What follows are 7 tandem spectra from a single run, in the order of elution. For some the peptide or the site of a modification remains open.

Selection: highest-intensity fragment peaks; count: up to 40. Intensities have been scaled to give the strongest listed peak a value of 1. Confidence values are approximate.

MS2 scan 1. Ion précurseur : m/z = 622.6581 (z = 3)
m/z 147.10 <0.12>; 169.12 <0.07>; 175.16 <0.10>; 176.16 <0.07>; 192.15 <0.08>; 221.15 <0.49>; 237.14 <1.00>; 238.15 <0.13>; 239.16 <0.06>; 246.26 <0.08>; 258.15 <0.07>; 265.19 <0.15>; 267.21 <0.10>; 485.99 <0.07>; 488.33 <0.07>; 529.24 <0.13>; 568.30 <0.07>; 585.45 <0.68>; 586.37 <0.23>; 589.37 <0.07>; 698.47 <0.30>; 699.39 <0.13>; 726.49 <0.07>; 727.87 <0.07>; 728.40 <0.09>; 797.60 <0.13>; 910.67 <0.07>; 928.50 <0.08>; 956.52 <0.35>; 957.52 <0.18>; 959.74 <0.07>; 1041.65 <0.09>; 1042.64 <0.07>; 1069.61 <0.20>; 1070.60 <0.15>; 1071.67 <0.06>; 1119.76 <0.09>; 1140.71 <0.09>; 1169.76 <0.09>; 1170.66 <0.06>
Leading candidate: ANLDAPDVNIEGPDAKVK
Assignment confidence: medium
Measured neutral mass: 1864.952 Da
Annotation:
| m/z | ion |
|---|---|
| 147.10 | y1 |
| 169.12 | b2-17 |
| 246.26 | y2 |
| 585.45 | y11^2+ |
| 956.52 | y9 |
| 957.52 | y9 iso1 |
| 1169.76 | y11 |
| 1170.66 | y11 iso1 |

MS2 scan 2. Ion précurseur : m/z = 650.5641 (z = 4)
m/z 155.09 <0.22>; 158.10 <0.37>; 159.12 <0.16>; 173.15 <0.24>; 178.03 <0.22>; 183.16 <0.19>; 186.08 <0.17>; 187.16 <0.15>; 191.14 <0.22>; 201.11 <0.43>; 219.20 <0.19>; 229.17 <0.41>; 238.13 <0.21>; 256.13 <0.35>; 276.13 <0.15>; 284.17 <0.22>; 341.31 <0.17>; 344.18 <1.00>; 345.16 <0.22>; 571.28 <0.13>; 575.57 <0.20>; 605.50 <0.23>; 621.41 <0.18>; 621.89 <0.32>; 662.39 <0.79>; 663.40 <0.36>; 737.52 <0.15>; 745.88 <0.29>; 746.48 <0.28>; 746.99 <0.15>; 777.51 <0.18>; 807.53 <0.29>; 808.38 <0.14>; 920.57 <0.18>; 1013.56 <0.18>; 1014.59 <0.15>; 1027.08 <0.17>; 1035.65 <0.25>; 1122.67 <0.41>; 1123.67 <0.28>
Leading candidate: no peptide assigned
Measured neutral mass: 2598.227 Da

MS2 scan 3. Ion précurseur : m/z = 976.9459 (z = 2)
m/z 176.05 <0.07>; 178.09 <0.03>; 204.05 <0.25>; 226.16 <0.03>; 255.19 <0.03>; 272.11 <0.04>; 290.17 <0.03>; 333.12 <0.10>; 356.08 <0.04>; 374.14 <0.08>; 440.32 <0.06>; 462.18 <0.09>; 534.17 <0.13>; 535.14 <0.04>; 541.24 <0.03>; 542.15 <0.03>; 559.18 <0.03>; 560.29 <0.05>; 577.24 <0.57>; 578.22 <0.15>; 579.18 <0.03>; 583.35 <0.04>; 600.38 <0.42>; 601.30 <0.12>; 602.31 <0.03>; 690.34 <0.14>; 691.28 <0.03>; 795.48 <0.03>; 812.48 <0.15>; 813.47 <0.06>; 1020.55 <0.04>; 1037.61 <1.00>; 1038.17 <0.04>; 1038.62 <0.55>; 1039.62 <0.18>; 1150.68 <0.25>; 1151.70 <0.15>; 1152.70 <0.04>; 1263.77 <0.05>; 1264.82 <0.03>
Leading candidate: [Carbamyl]-C[Carbamidomethyl]EEDLLLPQPDC[Carbamidomethyl]PAPR
Assignment confidence: fairly high
PTMs: carbamylation on the N-terminus, carbamidomethylation on C1 and carbamidomethylation on C12
Chemical formula: C81H129N23O29S2
Measured neutral mass: 1951.877 Da
Annotation:
| m/z | ion |
|---|---|
| 176.05 | a1 |
| 204.05 | b1 |
| 255.19 | y2-17 |
| 272.11 | y2 |
| 333.12 | b2 |
| 440.32 | y4 |
| 462.18 | b3 |
| 559.18 | b4-18 |
| 577.24 | b4 |
| 578.22 | b4 iso1 |
| 583.35 | y5-17 |
| 600.38 | y5 |
| 601.30 | y5 iso1 |
| 690.34 | b5 |
| 691.28 | b5 iso1 |
| 795.48 | y7-17 |
| 812.48 | y7 |
| 813.47 | y7 iso1 |
| 1020.55 | y9-17 |
| 1037.61 | y9 |
| 1150.68 | y10 |
| 1151.70 | y10 iso1 |
| 1263.77 | y11 |
| 1264.82 | y11 iso1 |

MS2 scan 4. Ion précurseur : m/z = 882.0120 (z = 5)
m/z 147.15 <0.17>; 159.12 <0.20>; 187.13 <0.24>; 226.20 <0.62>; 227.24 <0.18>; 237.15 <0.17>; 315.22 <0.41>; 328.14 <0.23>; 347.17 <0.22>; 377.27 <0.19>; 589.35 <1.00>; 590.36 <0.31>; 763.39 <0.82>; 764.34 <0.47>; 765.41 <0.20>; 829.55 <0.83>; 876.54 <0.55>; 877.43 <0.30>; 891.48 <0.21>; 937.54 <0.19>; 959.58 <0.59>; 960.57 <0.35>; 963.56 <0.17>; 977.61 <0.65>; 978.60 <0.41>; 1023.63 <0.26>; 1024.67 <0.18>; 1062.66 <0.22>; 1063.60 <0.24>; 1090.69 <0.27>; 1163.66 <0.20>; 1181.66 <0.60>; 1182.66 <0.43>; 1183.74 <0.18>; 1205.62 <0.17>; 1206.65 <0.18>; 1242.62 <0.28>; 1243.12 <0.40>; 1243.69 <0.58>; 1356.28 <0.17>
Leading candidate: RPC[Carbamidomethyl]FSDLTLDETYVPKPFDGESFTFH[Carbamidomethyl]ADIC[Carbamidomethyl]TLPDTEK
Assignment confidence: very low
Other contenders: RPC[Carbamidomethyl]FSDLTLDETYVPKPFDGE[Carbamidomethyl]SFTFHADIC[Carbamidomethyl]TLPDTEK [very low]
Same sequence; the site is what is uncertain.
Measured neutral mass: 4405.024 Da
Annotation (top candidate):
| m/z | ion |
|---|---|
| 147.15 | y1 |
| 226.20 | a2 |
| 377.27 | y3 |
| 589.35 | y5 |
| 590.36 | y5 iso1 |
| 763.39 | b6 |
| 764.34 | b6 iso1 |
| 876.54 | b7 |
| 877.43 | b7 iso1 |
| 959.58 | b8-18 |
| 960.57 | b8-18 iso1 |
| 963.56 | y8 |
| 977.61 | b8 |
| 978.60 | b8 iso1 |
| 1062.66 | a9 |
| 1090.69 | b9 |
| 1205.62 | b10 |
| 1242.62 | y21^2+ |

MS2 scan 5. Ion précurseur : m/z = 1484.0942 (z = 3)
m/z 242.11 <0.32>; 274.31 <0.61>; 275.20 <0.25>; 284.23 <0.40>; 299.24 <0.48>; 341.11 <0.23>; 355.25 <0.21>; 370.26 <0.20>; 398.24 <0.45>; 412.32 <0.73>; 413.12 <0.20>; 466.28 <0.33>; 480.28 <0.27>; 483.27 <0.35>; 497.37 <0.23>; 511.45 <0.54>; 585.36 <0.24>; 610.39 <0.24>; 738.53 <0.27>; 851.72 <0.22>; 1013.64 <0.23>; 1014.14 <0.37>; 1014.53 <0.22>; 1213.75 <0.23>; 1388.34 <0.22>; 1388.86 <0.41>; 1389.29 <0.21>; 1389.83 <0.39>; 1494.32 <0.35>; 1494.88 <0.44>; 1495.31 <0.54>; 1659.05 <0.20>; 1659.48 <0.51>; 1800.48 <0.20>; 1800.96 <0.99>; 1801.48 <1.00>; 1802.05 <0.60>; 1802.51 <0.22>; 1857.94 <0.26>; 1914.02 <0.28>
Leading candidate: LGLQVVQLPADESLPDC[Carbamidomethyl]VFVEDVAVVC[Carbamidomethyl]EETALITRPGAPSR
Assignment confidence: fairly high
PTMs: carbamidomethylation on C17 and carbamidomethylation on C27
Chemical formula: C194H317N51O64S2
Measured neutral mass: 4449.261 Da
Annotation:
| m/z | ion |
|---|---|
| 284.23 | b3 |
| 412.32 | b4 |
| 413.12 | b4 iso1 |
| 511.45 | b5 |
| 610.39 | b6 |
| 738.53 | b7 |
| 851.72 | b8 |
| 1013.64 | y19^2+ |
| 1388.34 | y25^2+ or b26-18^2+ |
| 1494.32 | y27^2+ |
| 1659.05 | y30^2+ |
| 1800.48 | y33^2+ |

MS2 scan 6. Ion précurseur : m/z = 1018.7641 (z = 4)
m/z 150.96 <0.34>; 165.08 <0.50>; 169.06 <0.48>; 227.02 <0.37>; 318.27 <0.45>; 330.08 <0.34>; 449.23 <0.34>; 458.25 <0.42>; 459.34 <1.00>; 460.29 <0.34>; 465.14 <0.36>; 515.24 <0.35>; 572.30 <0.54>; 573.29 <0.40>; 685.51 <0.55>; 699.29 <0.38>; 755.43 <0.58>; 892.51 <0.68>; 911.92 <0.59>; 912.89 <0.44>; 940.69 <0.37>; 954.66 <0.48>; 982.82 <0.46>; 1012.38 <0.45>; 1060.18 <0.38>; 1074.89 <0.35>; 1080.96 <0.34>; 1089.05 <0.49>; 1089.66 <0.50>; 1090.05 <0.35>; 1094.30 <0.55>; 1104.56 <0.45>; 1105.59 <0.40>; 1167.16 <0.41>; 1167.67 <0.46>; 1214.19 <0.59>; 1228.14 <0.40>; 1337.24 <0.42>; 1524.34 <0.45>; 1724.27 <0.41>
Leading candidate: Q[Ammonia-loss]AFQGDSIPVFDLLILGVGPDGHTC[Carbamidomethyl]SLFPDHPLLQER
Assignment confidence: very low
Measured neutral mass: 4071.027 Da
Annotation:
| m/z | ion |
|---|---|
| 165.08 | b2-18 |
| 330.08 | b3 |
| 458.25 | b4 |
| 515.24 | b5 |
| 699.29 | b7-18 |
| 755.43 | y6 |
| 892.51 | y7 |
| 1060.18 | y18^2+ |
| 1104.56 | y9 |
| 1105.59 | y9 iso1 |

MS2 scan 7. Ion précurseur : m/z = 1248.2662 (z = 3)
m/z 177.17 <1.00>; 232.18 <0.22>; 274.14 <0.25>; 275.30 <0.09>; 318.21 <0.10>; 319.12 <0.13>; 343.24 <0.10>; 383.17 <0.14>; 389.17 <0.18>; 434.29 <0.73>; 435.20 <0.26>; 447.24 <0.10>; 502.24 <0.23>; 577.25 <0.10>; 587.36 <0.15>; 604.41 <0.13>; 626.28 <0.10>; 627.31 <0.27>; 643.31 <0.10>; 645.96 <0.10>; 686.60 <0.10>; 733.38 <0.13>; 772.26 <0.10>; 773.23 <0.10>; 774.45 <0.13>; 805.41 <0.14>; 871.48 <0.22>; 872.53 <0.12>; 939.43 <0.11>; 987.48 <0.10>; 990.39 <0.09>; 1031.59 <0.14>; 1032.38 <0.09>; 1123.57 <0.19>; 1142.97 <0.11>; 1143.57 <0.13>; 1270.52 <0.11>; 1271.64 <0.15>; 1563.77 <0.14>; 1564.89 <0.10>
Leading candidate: [Carbamidomethyl]-FNDLGEENFQGLVLIAFSQYLQQC[Carbamidomethyl]PFDEHVK
Assignment confidence: low
Measured neutral mass: 3741.777 Da
Annotation:
| m/z | ion |
|---|---|
| 177.17 | a1 |
| 274.14 | b4^2+ |
| 319.12 | b2 |
| 383.17 | y3 |
| 434.29 | b3 |
| 435.20 | b3 iso1 |
| 587.36 | b5-17 |
| 604.41 | b5 |
| 626.28 | b10^2+ |
| 627.31 | y5 |
| 733.38 | b6 |
| 774.45 | y6 |
| 871.48 | y7 |
| 872.53 | y7 iso1 |
| 1031.59 | y8 |
| 1123.57 | b9 |
| 1270.52 | y10-17 |
| 1563.77 | y12 |
| 1564.89 | y12 iso1 |

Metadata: Protease for the digest: trypsin. The fragments were produced by HCD. MS2 resolution: low (0.5 m/z tolerance).